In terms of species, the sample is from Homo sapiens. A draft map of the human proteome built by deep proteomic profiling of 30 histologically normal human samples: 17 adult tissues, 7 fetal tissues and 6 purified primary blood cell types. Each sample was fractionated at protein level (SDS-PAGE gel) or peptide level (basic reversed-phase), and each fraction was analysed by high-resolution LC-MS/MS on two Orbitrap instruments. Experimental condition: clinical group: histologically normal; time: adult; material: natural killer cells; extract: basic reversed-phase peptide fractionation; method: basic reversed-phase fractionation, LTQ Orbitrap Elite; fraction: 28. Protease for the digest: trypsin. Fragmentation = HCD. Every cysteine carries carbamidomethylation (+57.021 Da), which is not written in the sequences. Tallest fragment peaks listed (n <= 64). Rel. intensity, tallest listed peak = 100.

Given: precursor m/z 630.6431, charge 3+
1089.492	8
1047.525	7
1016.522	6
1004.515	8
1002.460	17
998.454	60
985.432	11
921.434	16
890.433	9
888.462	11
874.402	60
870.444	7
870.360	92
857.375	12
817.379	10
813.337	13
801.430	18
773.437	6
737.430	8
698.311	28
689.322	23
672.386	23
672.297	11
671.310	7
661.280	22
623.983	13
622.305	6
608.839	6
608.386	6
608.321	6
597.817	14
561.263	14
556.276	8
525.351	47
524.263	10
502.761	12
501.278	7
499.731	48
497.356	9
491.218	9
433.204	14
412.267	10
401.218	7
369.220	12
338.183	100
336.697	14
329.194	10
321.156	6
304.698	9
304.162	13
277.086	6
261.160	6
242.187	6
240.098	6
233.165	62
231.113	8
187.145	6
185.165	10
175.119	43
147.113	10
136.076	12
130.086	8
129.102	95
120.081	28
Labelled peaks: 175.119 -> y1, 304.162 -> y2, 433.204 -> y3, 561.263 -> y4, 689.322 -> y5, 817.379 -> y6, 874.402 -> y7, 1002.460 -> y8, 1089.492 -> y9, 412.267 -> b4, 525.351 -> b5, 672.386 -> b6, 336.697 -> b6²⁺, 801.430 -> b7, 401.218 -> b7²⁺, 888.462 -> b8, 1016.522 -> b9, 671.310 -> y5-H2O, 672.297 -> y5-NH3, 857.375 -> y7-NH3, 985.432 -> y8-NH3, 608.386 -> b6-CH4SO, 737.430 -> b7-CH4SO, 870.444 -> b8-H2O, 497.356 -> a5, 773.437 -> a7
Leading candidate: LRAALM[+15.9949]ESQGQQQEER (0.99)
PTMs: oxidation on M6; Calculated mass: 1888.9061 Da; Backbone bonds with an ion: 12 of 15; Source protein: Nuclear mitotic apparatus protein 1 (NUMA1, Q14980); Position in protein: 984-999; Measured neutral mass: 1888.907 Da; Residues whose order the peaks leave open: L1-A4